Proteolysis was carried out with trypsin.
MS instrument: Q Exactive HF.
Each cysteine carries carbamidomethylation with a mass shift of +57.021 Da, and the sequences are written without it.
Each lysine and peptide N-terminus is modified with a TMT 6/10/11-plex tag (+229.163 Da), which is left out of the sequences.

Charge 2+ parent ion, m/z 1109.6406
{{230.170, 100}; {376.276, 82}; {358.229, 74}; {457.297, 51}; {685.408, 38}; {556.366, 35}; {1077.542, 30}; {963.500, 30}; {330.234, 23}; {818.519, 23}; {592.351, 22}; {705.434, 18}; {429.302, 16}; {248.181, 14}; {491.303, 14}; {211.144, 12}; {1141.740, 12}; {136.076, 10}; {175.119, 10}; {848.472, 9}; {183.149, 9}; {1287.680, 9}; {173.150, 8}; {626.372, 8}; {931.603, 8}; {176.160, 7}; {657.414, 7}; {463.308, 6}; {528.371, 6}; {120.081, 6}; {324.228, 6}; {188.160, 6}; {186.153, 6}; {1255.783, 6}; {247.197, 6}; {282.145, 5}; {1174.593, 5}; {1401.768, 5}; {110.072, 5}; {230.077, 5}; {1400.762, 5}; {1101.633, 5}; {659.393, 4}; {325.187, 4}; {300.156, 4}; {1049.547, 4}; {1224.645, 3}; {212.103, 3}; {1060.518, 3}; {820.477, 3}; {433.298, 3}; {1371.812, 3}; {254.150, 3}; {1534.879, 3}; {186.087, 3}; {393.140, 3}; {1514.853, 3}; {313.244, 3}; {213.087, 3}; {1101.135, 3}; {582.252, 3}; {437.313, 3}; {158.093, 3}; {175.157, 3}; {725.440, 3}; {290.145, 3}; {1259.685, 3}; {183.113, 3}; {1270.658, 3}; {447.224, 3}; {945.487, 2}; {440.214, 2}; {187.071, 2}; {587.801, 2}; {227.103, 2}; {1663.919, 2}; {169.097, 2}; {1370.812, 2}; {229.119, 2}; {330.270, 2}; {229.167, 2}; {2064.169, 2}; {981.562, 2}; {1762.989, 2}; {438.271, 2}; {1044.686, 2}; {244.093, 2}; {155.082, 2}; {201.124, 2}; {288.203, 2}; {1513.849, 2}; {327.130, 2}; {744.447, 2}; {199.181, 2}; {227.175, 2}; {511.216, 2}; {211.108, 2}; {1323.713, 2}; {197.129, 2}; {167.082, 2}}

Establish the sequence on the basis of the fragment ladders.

Neutral precursor mass: 2217.267 Da, from m/z 1109.6406 at charge 2+.

Reading from the C-terminal end, the y series starts at water plus a proton (19.018):
y1 376.276: +357.258 = K(+229.16)
y2 491.303: +115.027 = D
y3 592.351: +101.048 = T
y4 705.434: +113.083 = L/I
y5 818.519: +113.085 = L/I
y6 931.603: +113.084 = L/I
y7 1044.686: +113.083 = L/I
y8 1141.740: +97.054 = P
y9 1255.783: +114.043 = N
y10 1370.812: +115.029 = D
Remainder from the last y ion to MH+: 847.46 = unidentified residues

b ions read from the N-terminal end; the starting point is a proton (1.007):
b1 358.229: +357.222 = Q with the terminal +229.16
b2 457.297: +99.068 = V
b3 556.366: +99.069 = V
b4 685.408: +129.042 = E
b5 848.472: +163.064 = Y
b6 963.500: +115.028 = D
b7 1077.542: +114.042 = N
b8 1174.593: +97.051 = P
b9 1287.680: +113.087 = L/I
b10 1400.762: +113.082 = L/I
b11 1513.849: +113.087 = L/I

The match is QVVEYDNPLILLTDK (calculated mass 2217.266 Da). The mass differences alone cannot distinguish L from I.

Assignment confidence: 0.99
Peak identities: 136.076 is imm(Y), 183.149 is internal-PL-CO, 199.181 is internal-LI-CO, 201.124 is internal-VE-CO, 211.108 is internal-VE-H2O, 211.144 is internal-PL, 212.103 is internal-NP, 227.175 is internal-LI, 229.119 is internal-VE, 230.077 is internal-DN, 230.170 is cleaved tag, 324.228 is internal-PLI, 325.187 is internal-NPL, 327.130 is internal-DNP, 330.234 is a(1), 358.229 is b(1), 376.276 is y(1), 393.140 is internal-YDN, 429.302 is a(2), 437.313 is internal-PLIL, 438.271 is internal-NPLI, 440.214 is internal-DNPL, 457.297 is b(2), 491.303 is y(2), 528.371 is a(3), 556.366 is b(3), 592.351 is y(3), 657.414 is a(4), 685.408 is b(4), 705.434 is y(4), 818.519 is y(5), 820.477 is a(5), 848.472 is b(5), 931.603 is y(6), 945.487 is b(6)-H2O, 963.500 is b(6), 1044.686 is y(7), 1049.547 is a(7), 1060.518 is b(7)-NH3, 1077.542 is b(7), 1101.135 is precursor-NH3 2+, 1101.633 is precursor-NH3 2+ isotope, 1141.740 is y(8), 1174.593 is b(8), 1255.783 is y(9), 1259.685 is a(9), 1270.658 is b(9)-NH3, 1287.680 is b(9), 1370.812 is y(10), 1371.812 is y(10) isotope, 1400.762 is b(10), 1401.768 is b(10) isotope, 1513.849 is b(11), 1514.853 is b(11) isotope